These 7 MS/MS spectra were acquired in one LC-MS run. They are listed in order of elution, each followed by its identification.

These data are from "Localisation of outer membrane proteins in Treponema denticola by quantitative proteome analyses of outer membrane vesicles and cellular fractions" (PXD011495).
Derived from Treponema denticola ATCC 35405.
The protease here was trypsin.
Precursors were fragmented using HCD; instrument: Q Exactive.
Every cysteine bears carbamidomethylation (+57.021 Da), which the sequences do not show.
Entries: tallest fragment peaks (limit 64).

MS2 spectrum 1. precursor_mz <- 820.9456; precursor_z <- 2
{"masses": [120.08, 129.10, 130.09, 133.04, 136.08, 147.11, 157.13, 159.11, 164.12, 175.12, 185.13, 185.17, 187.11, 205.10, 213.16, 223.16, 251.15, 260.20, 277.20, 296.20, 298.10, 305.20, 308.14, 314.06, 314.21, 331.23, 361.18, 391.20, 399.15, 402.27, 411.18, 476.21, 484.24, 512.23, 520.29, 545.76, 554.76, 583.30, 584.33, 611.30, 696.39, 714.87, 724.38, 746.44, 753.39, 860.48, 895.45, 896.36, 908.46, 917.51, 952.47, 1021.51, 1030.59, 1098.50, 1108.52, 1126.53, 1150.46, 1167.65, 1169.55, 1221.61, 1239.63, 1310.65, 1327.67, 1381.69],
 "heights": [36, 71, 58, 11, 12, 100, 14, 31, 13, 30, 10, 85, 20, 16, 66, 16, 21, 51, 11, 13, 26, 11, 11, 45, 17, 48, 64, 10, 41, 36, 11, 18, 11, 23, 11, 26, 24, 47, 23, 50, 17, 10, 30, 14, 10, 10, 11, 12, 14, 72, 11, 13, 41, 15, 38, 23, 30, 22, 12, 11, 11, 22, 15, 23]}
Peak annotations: y1 = 147.11, y2 = 260.20, y3 = 331.23, y4 = 402.27, y8 = 746.44, y9 = 860.48, y10 = 917.51, y11 = 1030.59, y12 = 1167.65, y12 2+ = 584.33, y14 2+ = 714.87, b2 = 213.16, b3 = 314.21, b5 = 611.30, b6 = 724.38, b8 = 895.45, b9 = 952.47, b11 = 1126.53, b12 = 1239.63, b13 = 1310.65, b14 = 1381.69, y1-H2O = 129.10, y1-NH3 = 130.09, b3-H2O = 296.20, b11-H2O = 1108.52, b11-H2O 2+ = 554.76, b12-H2O = 1221.61, a2 = 185.17, a5 = 583.30, a6 = 696.39, int LA-CO = 157.13, int LA = 185.13, int HL-CO = 223.16, int HL = 251.15, int CH = 298.10, int TCH = 399.15, int CHL = 411.18, int ITCH = 512.23, imm(C(cam)) = 133.04
Call: VITCHLGNGSSLAAIK 99%
Molecular formula: C70H121N21O22S; From protein: Acetate kinase (ackA, Q73P66)

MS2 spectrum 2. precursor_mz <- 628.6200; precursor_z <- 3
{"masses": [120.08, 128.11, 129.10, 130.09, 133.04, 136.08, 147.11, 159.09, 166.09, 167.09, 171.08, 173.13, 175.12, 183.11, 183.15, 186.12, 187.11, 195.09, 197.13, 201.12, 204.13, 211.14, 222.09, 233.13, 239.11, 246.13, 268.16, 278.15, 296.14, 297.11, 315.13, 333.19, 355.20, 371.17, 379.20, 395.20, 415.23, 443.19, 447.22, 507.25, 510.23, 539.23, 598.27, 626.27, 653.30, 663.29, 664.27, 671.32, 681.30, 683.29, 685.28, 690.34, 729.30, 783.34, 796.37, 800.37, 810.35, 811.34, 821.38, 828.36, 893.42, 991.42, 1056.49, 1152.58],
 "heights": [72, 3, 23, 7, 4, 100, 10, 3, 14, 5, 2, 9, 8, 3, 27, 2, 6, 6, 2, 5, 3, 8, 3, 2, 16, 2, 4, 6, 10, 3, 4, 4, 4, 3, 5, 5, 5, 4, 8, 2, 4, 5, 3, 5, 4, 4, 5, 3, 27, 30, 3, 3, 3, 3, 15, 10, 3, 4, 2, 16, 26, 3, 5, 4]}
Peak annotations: y1 = 147.11, y2 = 278.15, y3 = 379.20, y4 = 539.23, y5 = 626.27, y6 = 683.29, y7 = 796.37, y8 = 893.42, y8 2+ = 447.22, y9 = 1056.49, b2 = 239.11, b3 = 296.14, b4 = 395.20, b5 = 510.23, b7 = 681.30, b8 = 828.36, b9 = 991.42, y1-H2O = 129.10, y1-NH3 = 130.09, b7-H2O = 663.29, b7-NH3 = 664.27, b8-H2O = 810.35, b8-NH3 = 811.34, a7 = 653.30, a8 = 800.37, int HG-CO = 167.09, int PL-CO = 183.15, int HG = 195.09, int PL = 211.14, int PLG = 268.16, int PLGS = 355.20, imm(F) = 120.08, imm(C(cam)) = 133.04, imm(Y) = 136.08
Call: THGVDNGFYPLGSCTMK 99%
Molecular formula: C81H122N22O26S2; From protein: Probable glycine dehydrogenase (decarboxylating) subunit 2 (gcvPB, P62031)

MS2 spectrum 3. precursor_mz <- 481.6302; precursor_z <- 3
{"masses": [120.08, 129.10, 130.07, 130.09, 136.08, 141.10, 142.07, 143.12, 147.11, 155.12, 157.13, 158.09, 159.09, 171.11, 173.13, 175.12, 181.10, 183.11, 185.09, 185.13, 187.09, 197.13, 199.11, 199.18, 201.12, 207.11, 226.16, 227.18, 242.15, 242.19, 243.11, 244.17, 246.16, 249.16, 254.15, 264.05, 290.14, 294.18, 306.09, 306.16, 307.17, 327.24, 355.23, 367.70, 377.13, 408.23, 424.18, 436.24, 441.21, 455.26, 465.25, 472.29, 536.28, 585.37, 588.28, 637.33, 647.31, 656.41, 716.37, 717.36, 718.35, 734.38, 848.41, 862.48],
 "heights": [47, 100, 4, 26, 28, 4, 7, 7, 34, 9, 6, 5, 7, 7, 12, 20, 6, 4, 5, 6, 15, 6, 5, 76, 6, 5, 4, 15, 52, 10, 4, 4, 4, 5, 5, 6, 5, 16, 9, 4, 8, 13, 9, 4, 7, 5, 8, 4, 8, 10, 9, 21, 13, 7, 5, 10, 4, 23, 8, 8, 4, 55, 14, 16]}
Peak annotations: y1 = 147.11, y2 = 294.18, y3 = 408.23, y4 = 465.25, y5 = 536.28, y6 = 637.33, y7 = 734.38, y7 2+ = 367.70, y8 = 862.48, b2 = 227.18, b4 = 355.23, y1-H2O = 129.10, y1-NH3 = 130.09, y7-H2O = 716.37, y7-NH3 = 717.36, a2 = 199.18, a4 = 327.24, int GL-CO = 143.12, int IA-CO = 157.13, int GL = 171.11, int PT-H2O = 181.10, int IA = 185.13, int PT = 199.11, int KP = 226.16, int IAG = 242.15, int IK = 242.19, int AGN = 243.11, int PTAGN = 441.21, int PTAGNF = 588.28, imm(F) = 120.08
Call: IIAGLIKPTAGNFK 99%
Molecular formula: C68H115N17O17; From protein: ABC transporter, ATP-binding protein (TDE_0167, Q73RC3)

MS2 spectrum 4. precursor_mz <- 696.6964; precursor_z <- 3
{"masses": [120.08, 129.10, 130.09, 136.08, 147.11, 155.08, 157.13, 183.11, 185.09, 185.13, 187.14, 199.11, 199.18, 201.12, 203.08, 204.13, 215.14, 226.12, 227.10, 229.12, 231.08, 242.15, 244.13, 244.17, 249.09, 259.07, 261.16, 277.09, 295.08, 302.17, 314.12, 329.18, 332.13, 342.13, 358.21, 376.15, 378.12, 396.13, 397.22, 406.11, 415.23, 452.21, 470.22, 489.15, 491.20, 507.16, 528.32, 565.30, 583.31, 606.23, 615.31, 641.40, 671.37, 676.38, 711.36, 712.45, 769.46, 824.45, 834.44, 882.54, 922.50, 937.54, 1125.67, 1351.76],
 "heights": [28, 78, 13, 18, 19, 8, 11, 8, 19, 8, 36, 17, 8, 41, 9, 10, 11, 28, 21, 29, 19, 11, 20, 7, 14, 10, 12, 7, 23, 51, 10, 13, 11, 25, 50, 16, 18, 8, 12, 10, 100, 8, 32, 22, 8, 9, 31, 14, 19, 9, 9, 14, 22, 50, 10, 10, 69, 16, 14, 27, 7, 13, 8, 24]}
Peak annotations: y1 = 147.11, y2 = 204.13, y3 = 261.16, y4 = 358.21, y5 = 415.23, y6 = 528.32, y7 = 641.40, y9 = 769.46, y10 = 882.54, y12 = 1125.67, y14 = 1351.76, y14 2+ = 676.38, b2 = 229.12, b3 = 376.15, y1-H2O = 129.10, y1-NH3 = 130.09, y3-NH3 = 244.13, b5-H2O = 606.23, a2 = 201.12, int GP = 155.08, int AL-CO = 157.13, int AL = 185.13, int TI-CO = 187.14, int PE-CO = 199.11, int TI = 215.14, int PE = 227.10, int M[+15.9949]T-H2O = 231.08, int IGA = 242.15, int M[+15.9949]T = 249.09, int EM[+15.9949]-H2O = 259.07, int EM[+15.9949] = 277.09, int M[+15.9949]M[+15.9949] = 295.08, int PED = 342.13, int M[+15.9949]M[+15.9949]T-H2O = 378.12, int M[+15.9949]M[+15.9949]T = 396.13, int PEDKI = 583.31
Call: VEM[+15.9949]M[+15.9949]TIPEDKIGALIGPGGK 99%
Molecular formula: C90H154N22O30S2; From protein: Polyribonucleotide nucleotidyltransferase (pnp, Q73NW1)

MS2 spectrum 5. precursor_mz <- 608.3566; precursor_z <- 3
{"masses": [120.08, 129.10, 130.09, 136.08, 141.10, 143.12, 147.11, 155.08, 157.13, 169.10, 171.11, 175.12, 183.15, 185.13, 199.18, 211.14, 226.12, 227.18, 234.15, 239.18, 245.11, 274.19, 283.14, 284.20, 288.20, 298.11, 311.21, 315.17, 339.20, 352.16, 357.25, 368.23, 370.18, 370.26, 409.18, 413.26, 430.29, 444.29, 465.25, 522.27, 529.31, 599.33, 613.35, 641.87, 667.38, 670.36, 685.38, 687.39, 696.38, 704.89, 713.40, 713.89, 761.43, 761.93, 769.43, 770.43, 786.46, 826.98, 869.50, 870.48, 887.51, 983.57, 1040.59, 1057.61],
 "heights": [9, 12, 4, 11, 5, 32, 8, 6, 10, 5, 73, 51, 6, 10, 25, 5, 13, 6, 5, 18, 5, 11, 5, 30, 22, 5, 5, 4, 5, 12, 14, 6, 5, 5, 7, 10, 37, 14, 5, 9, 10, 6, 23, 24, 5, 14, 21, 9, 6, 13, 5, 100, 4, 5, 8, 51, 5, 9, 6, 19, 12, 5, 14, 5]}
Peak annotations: y1 = 175.12, y3 = 430.29, y6 = 687.39, y7 = 786.46, y8 = 887.51, y10 = 1057.61, y10 2+ = 529.31, y12 2+ = 613.35, y13 2+ = 641.87, y14 2+ = 685.38, y15 2+ = 713.89, y16 2+ = 770.43, y17 2+ = 826.98, b2 = 171.11, b3 = 284.20, y3-NH3 = 413.26, y5-NH3 = 599.33, y6-NH3 = 670.36, y7-NH3 = 769.43, y8-H2O = 869.50, y8-NH3 = 870.48, y9-NH3 = 983.57, y10-NH3 = 1040.59, y15-H2O 2+ = 704.89, y16-H2O 2+ = 761.43, y16-NH3 2+ = 761.93, a2 = 143.12, int PA-CO = 141.10, int GP = 155.08, int AI-CO = 157.13, int PA = 169.10, int AI = 185.13, int II-CO = 199.18, int GPA = 226.12, int II = 227.18, int GPAG = 283.14, int IGSG = 315.17, int PAGL = 339.20
Call: VAIIGSGPAGLTVAADVRR 99%
Molecular formula: C79H139N25O24; From protein: Glutamate synthase (NADPH), homotetrameric (gltA, Q73QN6)

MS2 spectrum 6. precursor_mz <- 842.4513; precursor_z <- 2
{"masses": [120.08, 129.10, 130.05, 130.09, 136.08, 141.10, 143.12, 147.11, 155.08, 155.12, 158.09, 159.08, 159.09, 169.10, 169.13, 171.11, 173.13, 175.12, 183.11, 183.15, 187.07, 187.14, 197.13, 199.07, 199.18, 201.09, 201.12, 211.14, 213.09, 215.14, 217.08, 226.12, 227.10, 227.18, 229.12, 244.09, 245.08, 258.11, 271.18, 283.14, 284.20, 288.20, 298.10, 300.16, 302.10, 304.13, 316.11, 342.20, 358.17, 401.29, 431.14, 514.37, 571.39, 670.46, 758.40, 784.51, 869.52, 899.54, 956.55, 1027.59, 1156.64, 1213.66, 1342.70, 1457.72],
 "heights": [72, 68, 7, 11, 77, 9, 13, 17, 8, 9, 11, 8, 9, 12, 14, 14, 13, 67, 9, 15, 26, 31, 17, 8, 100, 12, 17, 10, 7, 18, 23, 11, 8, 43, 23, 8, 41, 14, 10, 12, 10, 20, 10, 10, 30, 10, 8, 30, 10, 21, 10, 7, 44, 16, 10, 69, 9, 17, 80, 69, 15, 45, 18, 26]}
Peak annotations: y1 = 175.12, y2 = 288.20, y3 = 401.29, y4 = 514.37, y5 = 571.39, y6 = 670.46, y7 = 784.51, y8 = 899.54, y9 = 956.55, y10 = 1027.59, y11 = 1156.64, y12 = 1213.66, y13 = 1342.70, y14 = 1457.72, b2 = 227.18, b3 = 342.20, y1-NH3 = 158.09, y2-NH3 = 271.18, a2 = 199.18, int GL-CO = 143.12, int EG-CO = 159.08, int GL = 171.11, int EG = 187.07, int EA = 201.09, int LD-CO = 201.12, int DE-CO = 217.08, int LD = 229.12, int AGD = 244.09, int DE = 245.08, int GEA = 258.11, int GLL = 284.20, int EGE-H2O = 298.10, int DEG = 302.10, int EGE = 316.11, int DEGE = 431.14
Call: LLDEGEAGDNVGLLLR 99%
Molecular formula: C72H122N20O26; From protein: Elongation factor Tu (tuf, Q73PN3)

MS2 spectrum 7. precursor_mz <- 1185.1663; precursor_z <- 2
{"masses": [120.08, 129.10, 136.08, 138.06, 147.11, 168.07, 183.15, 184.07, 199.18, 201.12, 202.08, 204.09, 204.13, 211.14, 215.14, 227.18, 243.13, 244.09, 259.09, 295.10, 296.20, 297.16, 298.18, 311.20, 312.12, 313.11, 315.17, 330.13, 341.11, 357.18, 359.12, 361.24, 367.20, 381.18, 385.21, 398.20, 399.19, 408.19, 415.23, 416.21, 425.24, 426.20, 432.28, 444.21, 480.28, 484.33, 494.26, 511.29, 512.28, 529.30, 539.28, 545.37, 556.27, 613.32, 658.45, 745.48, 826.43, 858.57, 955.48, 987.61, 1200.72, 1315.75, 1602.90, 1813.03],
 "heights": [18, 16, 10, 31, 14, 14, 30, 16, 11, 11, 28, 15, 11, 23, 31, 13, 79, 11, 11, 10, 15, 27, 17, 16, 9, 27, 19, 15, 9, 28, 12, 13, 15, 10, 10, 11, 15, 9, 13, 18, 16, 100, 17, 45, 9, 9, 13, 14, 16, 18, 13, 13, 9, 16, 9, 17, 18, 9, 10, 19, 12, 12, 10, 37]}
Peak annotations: y1 = 147.11, y3 = 361.24, y4 = 432.28, y5 = 545.37, y6 = 658.45, y7 = 745.48, y8 = 858.57, y9 = 987.61, y11 = 1200.72, y12 = 1315.75, y15 = 1602.90, y17 = 1813.03, b2 = 243.13, b3 = 357.18, b4 = 444.21, y1-H2O = 129.10, b4-H2O = 426.20, b5-H2O = 539.28, a2 = 215.14, a4 = 416.21, int IP-CO = 183.15, int NS-H2O = 184.07, int LL-CO = 199.18, int SI = 201.12, int NS = 202.08, int IP = 211.14, int LL = 227.18, int EN = 244.09, int NSI-H2O = 297.16, int SIP = 298.18, int NSI = 315.17, int PLSS = 385.21, int PLSSID = 613.32
Call: LENSIPLSSIDNVELSLLATIK 99%
Molecular formula: C105H181N25O36; From protein: Abortive phage infection protein C-terminal domain-containing protein (TDE_0910, Q73P89)